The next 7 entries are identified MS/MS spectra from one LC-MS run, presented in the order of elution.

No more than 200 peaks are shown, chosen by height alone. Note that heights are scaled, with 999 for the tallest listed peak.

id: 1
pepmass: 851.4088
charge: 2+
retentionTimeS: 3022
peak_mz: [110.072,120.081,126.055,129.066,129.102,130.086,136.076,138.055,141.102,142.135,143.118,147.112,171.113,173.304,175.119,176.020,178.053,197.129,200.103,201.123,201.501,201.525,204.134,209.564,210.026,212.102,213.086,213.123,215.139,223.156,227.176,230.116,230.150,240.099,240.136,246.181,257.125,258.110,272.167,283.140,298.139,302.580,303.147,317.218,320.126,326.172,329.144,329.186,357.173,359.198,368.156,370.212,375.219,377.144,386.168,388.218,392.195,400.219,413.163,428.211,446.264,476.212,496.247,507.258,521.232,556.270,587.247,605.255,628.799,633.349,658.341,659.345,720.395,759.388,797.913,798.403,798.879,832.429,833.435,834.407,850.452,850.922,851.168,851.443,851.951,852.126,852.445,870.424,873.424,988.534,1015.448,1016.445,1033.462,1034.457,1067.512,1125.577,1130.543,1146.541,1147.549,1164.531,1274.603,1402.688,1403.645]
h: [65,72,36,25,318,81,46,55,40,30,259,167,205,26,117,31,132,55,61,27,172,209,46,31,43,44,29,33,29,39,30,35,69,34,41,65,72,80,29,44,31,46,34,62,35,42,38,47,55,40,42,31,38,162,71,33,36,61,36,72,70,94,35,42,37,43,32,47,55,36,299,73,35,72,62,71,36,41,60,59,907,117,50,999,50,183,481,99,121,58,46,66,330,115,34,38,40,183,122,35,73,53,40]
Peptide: AVEGAQIC(+57.02)NTPDEAVK, 0.99
Monoisotopic mass: 1700.8039 Da
Mass error: -0.5 ppm
Source protein: 3-hydroxyisobutyrate dehydrogenase (GEV33_009687, A0A8J6HE63)
Order taken from the database: A1-V2, E3-G4, P11-D12
Assignments: y1-H2O 129.10; y1-NH3 130.09; a2 143.12; y1 147.11; b2 171.11; internal-EGA-H2O 240.10; y2 246.18; internal-GAQ 257.13; internal-EGA 258.11; y3 317.22; b4 357.17; internal-EGAQ 386.17; a5 400.22; b5 428.21; y4 446.26; b6 556.27; y11-H2O++ 628.80; y6 658.34; y6 iso1 659.35; y7 759.39; y8 873.42; y9-H2O 1015.45; y9-NH3 1016.45; y9 1033.46; y9 iso1 1034.46; y10 1146.54; y10 iso1 1147.55; y11 1274.60

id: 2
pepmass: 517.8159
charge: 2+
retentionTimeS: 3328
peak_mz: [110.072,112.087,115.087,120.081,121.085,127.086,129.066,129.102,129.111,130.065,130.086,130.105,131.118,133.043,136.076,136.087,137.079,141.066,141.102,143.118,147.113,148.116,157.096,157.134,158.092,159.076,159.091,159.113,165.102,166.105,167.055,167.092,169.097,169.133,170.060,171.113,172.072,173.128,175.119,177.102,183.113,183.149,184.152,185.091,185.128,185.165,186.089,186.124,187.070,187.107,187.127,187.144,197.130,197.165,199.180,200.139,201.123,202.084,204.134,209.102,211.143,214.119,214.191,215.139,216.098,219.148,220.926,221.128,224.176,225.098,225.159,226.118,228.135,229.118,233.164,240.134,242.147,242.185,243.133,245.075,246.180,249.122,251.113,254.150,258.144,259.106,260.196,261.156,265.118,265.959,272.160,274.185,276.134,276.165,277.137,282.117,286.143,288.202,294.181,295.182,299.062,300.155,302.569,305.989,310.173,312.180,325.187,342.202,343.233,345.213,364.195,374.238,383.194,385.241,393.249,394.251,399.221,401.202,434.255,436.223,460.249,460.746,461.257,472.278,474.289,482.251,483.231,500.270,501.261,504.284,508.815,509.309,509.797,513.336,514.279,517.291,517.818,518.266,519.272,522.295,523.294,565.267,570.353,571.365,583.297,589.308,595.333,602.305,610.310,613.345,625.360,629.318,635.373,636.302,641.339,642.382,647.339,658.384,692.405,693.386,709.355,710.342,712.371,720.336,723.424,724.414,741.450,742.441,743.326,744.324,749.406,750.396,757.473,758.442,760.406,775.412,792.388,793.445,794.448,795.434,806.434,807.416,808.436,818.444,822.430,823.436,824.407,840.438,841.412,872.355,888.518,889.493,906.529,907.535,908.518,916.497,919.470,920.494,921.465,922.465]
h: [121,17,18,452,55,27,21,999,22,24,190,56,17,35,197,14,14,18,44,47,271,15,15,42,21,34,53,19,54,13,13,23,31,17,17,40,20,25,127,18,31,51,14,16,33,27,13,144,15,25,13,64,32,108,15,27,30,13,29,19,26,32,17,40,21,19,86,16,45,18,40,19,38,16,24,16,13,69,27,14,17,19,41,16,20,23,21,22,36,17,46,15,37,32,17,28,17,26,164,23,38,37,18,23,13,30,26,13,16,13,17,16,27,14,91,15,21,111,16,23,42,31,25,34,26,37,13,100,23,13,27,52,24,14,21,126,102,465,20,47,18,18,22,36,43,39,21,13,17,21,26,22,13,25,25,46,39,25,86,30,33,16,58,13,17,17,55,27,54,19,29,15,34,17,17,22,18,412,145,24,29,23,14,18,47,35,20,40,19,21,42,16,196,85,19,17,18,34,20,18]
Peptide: KLTGLEVFK, 0.99
Monoisotopic mass: 1033.6172 Da
Mass error: +0.1 ppm
Source protein: No mechanoreceptor potential A (GEV33_014217, A0A8J6H5E0)
Order taken from the database: none
Assignments: imm F 120.08; imm F iso1 121.09; y1-H2O 129.10; y1-NH3 130.09; y1 147.11; y1 iso1 148.12; a2 214.19; b2-H2O 224.18; b2-NH3 225.16; b2 242.19; internal-LTG-H2O 254.15; internal-LTG 272.16; y2 294.18; y2 iso1 295.18; internal-GLE 300.16; internal-LEV 342.20; b3 343.23; y3 393.25; y3 iso1 394.25; internal-GLEV 399.22; internal-TGLE 401.20; y4-H2O 504.28; prec-H2O++ 508.82; b5 513.34; prec++ 517.82; y4 522.30; y4 iso1 523.29; b6-NH3 625.36; y5 635.37; b6 642.38; b7 741.45; y7 793.45; y7 iso1 794.45; b8 888.52; y8 906.53; y8 iso1 907.54

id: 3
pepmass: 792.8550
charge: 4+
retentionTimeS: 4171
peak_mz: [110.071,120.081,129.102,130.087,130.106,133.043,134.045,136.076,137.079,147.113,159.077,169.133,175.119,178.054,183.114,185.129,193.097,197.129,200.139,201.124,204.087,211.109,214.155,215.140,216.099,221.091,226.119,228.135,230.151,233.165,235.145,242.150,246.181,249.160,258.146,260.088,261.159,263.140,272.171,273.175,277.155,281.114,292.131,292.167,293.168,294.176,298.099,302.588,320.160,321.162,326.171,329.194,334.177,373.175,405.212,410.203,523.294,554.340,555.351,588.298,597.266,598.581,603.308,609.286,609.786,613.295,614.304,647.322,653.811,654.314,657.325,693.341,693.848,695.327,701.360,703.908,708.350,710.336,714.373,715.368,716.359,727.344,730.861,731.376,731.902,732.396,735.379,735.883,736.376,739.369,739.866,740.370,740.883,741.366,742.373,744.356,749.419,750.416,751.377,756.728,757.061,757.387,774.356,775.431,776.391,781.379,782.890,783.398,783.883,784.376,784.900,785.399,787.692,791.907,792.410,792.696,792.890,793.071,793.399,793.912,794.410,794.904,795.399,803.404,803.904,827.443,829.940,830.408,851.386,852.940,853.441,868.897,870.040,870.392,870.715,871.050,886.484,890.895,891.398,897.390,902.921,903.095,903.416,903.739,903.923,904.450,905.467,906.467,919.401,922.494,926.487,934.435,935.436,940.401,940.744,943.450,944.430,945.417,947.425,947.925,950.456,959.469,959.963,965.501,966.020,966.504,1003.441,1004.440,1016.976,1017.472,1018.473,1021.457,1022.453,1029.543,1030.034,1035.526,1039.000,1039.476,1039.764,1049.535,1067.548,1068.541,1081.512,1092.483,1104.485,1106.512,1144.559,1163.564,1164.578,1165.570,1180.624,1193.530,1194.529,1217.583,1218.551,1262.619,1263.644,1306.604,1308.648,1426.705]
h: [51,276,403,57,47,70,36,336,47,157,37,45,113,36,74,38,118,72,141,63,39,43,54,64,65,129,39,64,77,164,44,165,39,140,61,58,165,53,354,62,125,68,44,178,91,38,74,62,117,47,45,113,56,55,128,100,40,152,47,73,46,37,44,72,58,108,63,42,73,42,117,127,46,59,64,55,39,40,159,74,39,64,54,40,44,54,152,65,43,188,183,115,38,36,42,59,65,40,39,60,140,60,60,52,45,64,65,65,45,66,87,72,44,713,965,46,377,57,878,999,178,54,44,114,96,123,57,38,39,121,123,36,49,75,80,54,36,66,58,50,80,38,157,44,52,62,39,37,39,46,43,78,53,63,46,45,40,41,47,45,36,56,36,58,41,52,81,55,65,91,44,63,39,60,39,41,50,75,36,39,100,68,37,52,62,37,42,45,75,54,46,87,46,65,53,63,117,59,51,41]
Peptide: GYIQVGDDC(+57.02)QDINEC(+57.02)KEDTTIC(+57.02)PKPGR, 0.99
Monoisotopic mass: 3167.3958 Da
Mass error: -1.5 ppm
Source protein: Fibrillin-2 (GEV33_003318, A0A8J6LHX6)
Order taken from the database: G1-Y2, Q4-V5, G6-D7, C9-Q10, N13-E14, K16-D18, T19-I21, P23-K24, P25-G26
Assignments: imm C(cam) 133.04; imm Y 136.08; imm Y iso1 137.08; y1 175.12; a2 193.10; b2 221.09; y3 329.19; b3 334.18; y5 554.34; y12++ 701.36; y6 714.37; y19+++ 774.36; y13++ 781.38; y22+++ 870.04; y15++ 902.92; y15++ iso1 903.42; y15++ iso2 903.92; b24+++ 947.43; y16-H2O++ 950.46; y16++ 959.47; y16++ iso1 959.96; y17++ 1016.98; y17++ iso1 1017.47; y9 1029.54; y20++ 1218.55

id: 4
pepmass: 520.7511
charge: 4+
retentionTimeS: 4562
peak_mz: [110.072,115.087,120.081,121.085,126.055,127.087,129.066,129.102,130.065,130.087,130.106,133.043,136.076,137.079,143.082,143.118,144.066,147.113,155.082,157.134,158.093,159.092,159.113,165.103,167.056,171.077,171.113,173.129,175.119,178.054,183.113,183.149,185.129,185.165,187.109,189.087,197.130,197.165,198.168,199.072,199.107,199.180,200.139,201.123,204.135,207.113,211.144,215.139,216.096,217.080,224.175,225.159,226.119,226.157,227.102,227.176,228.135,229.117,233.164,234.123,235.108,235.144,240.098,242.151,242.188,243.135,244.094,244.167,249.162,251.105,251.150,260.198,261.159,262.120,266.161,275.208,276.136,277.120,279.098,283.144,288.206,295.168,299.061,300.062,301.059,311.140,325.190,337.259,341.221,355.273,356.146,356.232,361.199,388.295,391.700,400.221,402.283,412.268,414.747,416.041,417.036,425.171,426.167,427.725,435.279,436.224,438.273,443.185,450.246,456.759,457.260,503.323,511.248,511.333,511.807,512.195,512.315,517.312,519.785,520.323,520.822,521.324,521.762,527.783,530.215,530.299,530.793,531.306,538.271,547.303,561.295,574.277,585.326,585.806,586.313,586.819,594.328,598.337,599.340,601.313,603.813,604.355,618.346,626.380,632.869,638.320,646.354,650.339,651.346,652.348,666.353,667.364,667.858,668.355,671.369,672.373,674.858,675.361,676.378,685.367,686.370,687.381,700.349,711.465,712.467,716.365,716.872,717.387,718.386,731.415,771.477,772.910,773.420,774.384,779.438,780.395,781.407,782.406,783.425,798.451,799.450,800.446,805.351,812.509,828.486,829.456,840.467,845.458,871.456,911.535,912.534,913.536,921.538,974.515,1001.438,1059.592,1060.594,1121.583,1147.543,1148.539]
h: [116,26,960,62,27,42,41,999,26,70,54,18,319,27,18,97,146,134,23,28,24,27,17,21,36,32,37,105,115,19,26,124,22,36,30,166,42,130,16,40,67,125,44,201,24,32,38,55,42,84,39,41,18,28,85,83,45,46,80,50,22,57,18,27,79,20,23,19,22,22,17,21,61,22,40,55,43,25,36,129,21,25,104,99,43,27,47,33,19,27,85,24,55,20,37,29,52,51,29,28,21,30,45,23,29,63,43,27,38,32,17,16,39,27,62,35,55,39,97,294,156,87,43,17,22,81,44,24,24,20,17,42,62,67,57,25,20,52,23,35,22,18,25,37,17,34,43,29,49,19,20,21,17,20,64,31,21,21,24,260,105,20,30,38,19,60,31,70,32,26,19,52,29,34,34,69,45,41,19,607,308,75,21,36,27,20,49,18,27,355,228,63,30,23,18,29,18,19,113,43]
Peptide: DTPEESSFQFLQC(+57.02)VHKK, 0.99
Monoisotopic mass: 2078.9731 Da
Mass error: +1.0 ppm
Source protein: 12 kDa hemolymph protein e (Q7YWD4)
Order taken from the database: D1-T2, P3-E4, E5-F8
Assignments: imm H 110.07; imm F 120.08; imm F iso1 121.09; y1-H2O 129.10; y1-NH3 130.09; y1-H2O iso1 130.11; imm C(cam) 133.04; y1 147.11; a2 189.09; b2-H2O 199.07; b2 217.08; y2 275.21; internal-PEE 356.15; y6-NH3++ 391.70; y6++ 400.22; y3 412.27; b4-H2O 425.17; b4 443.19; y7++ 456.76; y7++ iso1 457.26; y4 511.33; internal-PEESS 530.22; y8++ 530.30; y9-NH3++ 585.81; y9-NH3++ iso1 586.31; y9-NH3++ iso2 586.82; y9++ 594.33; y5 671.37; y5 iso1 672.37; y8 1059.59; y8 iso1 1060.59
Likely interfering peptide: KLLSYFIR/2 at m/z 520.32, with y1 175.12; b2 242.19; y2 288.21; b3 355.27; y4 598.34; y5 685.37; y6 798.45; y7 911.54

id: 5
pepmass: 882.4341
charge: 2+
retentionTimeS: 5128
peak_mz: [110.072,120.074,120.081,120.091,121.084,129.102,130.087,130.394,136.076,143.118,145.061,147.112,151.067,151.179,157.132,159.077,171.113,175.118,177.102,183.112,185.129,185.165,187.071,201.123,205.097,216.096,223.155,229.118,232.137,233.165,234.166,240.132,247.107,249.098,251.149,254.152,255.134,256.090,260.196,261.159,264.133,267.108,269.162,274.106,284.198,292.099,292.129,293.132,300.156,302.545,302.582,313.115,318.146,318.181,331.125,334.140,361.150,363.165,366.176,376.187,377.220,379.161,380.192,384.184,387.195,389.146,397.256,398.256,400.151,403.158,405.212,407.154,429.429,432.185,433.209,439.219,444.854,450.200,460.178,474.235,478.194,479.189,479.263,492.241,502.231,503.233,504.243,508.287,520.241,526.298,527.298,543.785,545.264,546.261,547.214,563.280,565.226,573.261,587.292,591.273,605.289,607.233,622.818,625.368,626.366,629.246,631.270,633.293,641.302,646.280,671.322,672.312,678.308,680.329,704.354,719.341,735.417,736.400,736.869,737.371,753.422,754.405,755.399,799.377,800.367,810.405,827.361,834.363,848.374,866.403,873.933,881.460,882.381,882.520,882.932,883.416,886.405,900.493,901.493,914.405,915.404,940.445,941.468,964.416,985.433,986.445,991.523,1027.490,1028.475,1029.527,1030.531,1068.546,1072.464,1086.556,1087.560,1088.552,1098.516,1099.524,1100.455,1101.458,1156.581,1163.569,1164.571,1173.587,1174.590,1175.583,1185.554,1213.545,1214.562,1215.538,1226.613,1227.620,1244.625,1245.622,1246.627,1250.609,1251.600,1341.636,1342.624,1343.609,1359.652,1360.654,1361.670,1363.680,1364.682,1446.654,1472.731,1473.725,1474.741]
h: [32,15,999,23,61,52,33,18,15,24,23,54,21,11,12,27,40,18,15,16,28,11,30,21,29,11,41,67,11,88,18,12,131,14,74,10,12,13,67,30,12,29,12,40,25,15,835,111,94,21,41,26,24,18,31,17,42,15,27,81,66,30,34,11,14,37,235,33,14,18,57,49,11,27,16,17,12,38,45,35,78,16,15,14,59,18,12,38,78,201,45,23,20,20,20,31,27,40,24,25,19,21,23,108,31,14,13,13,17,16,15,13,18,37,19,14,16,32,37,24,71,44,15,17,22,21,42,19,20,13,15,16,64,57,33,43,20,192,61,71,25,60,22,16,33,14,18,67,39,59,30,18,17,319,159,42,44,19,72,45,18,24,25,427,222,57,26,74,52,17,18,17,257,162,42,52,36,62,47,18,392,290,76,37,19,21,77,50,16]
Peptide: SGFIDASGEFQVEHIK, 0.99
Monoisotopic mass: 1762.8526 Da
Mass error: +0.6 ppm
Source protein: 12 kDa hemolymph protein c (Q7YWD6)
Order taken from the database: S1-G2
Assignments: imm H 110.07; imm F 120.08; imm F iso1 121.08; y1-H2O 129.10; y1-NH3 130.09; b2 145.06; y1 147.11; internal-AS 159.08; internal-GF-CO 177.10; internal-DA 187.07; internal-ID-CO 201.12; internal-GF 205.10; internal-ASG 216.10; internal-HI-CO 223.16; internal-ID 229.12; internal-FI-CO 233.17; internal-FI-CO iso1 234.17; internal-EH-H2O 249.10; internal-HI 251.15; y2 260.20; internal-FI 261.16; a3 264.13; internal-EH 267.11; b3 292.13; b3 iso1 293.13; internal-IDA 300.16; internal-GFI 318.18; internal-DASG 331.13; internal-GEF 334.14; internal-VEH 366.18; internal-FID 376.19; a4 377.22; internal-EHI 380.19; y3 397.26; y3 iso1 398.26; b4 405.21; internal-GFID 433.21; internal-VEHI 479.26; a5 492.24; b5-H2O 502.23; b5-H2O iso1 503.23; internal-EFQV 504.24; y4-H2O 508.29; b5 520.24; y4 526.30; y4 iso1 527.30; y9++ 543.79; a6 563.28; b6-H2O 573.26; y10++ 587.29; b6 591.27; y11++ 622.82; y5 625.37; y12-H2O++ 671.32; b7 678.31; y12++ 680.33; y6-H2O 735.42; y6-NH3 736.40; y13++ 736.87; y13++ iso1 737.37; y6 753.42; b15-H2O++ 800.37; y14++ 810.41; y7 900.49; y7 iso1 901.49; y8 1029.53; y8 iso1 1030.53; y9-H2O 1068.55; y9 1086.56; y9 iso1 1087.56; y10 1173.59; y10 iso1 1174.59; y11-H2O 1226.61; y11-H2O iso1 1227.62; y11 1244.63; y11 iso1 1245.62; y11 iso2 1246.63; y12-H2O 1341.64; y12 1359.65; y12 iso1 1360.65; y13 1472.73; y13 iso1 1473.73

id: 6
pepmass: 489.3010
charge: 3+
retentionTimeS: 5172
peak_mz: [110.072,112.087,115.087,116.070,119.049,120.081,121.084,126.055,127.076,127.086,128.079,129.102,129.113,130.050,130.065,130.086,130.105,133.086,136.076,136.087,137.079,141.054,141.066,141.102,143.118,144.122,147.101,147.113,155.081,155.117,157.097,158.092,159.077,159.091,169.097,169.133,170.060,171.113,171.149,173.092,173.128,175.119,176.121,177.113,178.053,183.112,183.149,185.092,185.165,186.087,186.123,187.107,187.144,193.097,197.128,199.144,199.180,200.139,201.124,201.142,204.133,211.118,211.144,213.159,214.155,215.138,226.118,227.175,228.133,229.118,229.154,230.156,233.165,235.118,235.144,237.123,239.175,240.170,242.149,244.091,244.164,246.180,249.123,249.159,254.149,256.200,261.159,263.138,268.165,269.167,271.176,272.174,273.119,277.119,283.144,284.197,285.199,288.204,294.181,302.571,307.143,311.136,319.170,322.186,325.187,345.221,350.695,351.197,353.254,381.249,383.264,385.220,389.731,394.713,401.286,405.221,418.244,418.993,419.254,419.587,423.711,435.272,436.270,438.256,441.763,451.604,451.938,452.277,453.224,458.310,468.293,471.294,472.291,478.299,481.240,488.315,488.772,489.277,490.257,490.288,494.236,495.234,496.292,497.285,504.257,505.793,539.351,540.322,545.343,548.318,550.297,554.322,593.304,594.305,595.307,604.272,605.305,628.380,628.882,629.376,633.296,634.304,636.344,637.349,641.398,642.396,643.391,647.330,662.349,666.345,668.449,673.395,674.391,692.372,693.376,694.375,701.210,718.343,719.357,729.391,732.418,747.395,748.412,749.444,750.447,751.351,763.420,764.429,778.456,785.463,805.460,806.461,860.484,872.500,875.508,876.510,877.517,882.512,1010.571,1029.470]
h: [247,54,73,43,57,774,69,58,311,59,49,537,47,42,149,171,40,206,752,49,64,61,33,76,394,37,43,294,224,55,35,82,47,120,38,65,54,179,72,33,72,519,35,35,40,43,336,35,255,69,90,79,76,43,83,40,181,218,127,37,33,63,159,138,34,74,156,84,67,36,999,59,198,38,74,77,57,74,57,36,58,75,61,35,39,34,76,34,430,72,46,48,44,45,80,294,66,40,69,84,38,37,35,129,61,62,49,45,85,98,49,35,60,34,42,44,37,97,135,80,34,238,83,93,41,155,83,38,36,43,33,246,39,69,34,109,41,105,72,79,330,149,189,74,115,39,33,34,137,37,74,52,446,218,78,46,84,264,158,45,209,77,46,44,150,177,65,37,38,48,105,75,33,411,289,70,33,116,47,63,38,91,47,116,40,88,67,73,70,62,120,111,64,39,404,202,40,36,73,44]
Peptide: LPPGILPHGLPQVK, 0.99
Monoisotopic mass: 1464.8817 Da
Mass error: -0.3 ppm
Order taken from the database: P3-I5, P11-Q12
Assignments: imm H 110.07; y1-H2O 129.10; y1-NH3 130.09; y1 147.11; a2 183.15; b2 211.14; y2-NH3 229.15; y2-NH3 iso1 230.16; y2 246.18; internal-PGI 268.17; internal-PGI iso1 269.17; internal-GIL 284.20; internal-GIL iso1 285.20; internal-PQV 325.19; internal-PGIL 381.25; y7++ 389.73; internal-LPHG 405.22; y12+++ 419.25; y12+++ iso1 419.59; y8++ 438.26; b9++ 441.76; y13+++ 451.60; y13+++ iso1 451.94; y4 471.29; b5 478.30; y12++ 628.38; y12++ iso1 628.88; y6 641.40; y7 778.46; y8 875.51; y8 iso1 876.51; y8 iso2 877.52; b9 882.51

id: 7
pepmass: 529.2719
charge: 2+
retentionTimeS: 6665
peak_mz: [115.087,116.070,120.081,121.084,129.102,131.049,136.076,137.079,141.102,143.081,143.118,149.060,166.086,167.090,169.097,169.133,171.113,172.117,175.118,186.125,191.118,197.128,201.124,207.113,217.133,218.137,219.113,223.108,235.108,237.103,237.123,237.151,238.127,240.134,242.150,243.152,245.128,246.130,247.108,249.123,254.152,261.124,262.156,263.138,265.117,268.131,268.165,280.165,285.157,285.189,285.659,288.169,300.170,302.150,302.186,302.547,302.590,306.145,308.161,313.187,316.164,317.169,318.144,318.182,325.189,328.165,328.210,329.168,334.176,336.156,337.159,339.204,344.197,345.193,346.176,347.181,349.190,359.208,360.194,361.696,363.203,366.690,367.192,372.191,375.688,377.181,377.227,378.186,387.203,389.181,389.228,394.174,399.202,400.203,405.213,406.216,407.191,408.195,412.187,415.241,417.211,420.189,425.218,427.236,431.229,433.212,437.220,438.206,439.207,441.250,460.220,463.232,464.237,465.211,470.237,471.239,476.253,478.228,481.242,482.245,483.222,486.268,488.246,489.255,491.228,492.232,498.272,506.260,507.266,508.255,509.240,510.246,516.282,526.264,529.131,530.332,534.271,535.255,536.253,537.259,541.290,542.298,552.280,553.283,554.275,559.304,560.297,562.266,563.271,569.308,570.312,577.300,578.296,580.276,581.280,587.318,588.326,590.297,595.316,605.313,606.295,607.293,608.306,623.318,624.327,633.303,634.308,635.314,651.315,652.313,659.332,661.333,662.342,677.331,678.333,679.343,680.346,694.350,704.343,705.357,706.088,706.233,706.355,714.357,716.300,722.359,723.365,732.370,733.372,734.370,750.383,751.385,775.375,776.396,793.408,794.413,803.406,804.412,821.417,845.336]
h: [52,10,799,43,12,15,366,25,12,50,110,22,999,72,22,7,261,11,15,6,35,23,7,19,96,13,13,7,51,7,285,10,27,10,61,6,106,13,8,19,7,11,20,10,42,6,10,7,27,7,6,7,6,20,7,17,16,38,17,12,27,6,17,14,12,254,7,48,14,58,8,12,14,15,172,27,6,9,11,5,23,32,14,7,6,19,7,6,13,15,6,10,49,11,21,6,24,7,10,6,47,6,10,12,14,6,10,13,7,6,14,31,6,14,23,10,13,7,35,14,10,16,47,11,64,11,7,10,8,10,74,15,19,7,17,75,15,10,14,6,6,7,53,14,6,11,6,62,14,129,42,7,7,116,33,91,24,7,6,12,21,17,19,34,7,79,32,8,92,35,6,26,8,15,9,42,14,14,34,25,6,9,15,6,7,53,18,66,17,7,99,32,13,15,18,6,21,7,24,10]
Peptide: VAAPFTYAAF, 0.99
Monoisotopic mass: 1056.5280 Da
Mass error: +1.1 ppm
Source protein: Uncharacterized protein (GEV33_006682, A0A8J6HK45)
Order taken from the database: V1-A2
Assignments: internal-AA-CO 115.09; imm F 120.08; imm F iso1 121.08; imm Y 136.08; imm Y iso1 137.08; internal-AP-CO 141.10; internal-AA 143.08; a2 143.12; y1 166.09; y1 iso1 167.09; internal-AP 169.10; b2 171.11; b2 iso1 172.12; internal-YA-CO 207.11; internal-PF-CO 217.13; internal-PF-CO iso1 218.14; y2-H2O 219.11; internal-YA 235.11; y2 237.12; y2 iso1 238.13; internal-AAP 240.13; b3 242.15; b3 iso1 243.15; internal-PF 245.13; internal-PF iso1 246.13; internal-TY-H2O 247.11; internal-FT 249.12; internal-TY 265.12; internal-YAA 306.15; y3 308.16; internal-APF 316.16; internal-APF iso1 317.17; internal-TYA-H2O 318.14; internal-PFT-H2O 328.17; internal-PFT-H2O iso1 329.17; internal-TYA 336.16; internal-TYA iso1 337.16; b4 339.20; internal-PFT 346.18; internal-PFT iso1 347.18; internal-AAPF 387.20; internal-FTY-H2O 394.17; internal-TYAA 407.19; internal-TYAA iso1 408.20; internal-FTY 412.19; internal-APFT 417.21; internal-FTYA 483.22; b5 486.27; internal-PFTY 509.24; internal-PFTY iso1 510.25; b6-H2O 569.31; b6-H2O iso1 570.31; internal-PFTYA 580.28; internal-PFTYA iso1 581.28; b6 587.32; b6 iso1 588.33; internal-PFTYAA 651.32; internal-PFTYAA iso1 652.31; b7-H2O 732.37; b7-H2O iso1 733.37; b7-H2O iso2 734.37; b7 750.38; b7 iso1 751.39; b8-H2O 803.41; b8-H2O iso1 804.41; b8 821.42

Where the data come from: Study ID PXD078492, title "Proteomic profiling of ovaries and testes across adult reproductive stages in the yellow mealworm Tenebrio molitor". Material from Tenebrio molitor was analysed. Recorded for this sample: material: ovary; time: 1 days post-eclosion. Proteins were digested with trypsin. Recorded with HCD fragmentation (instrument: Q Exactive HF).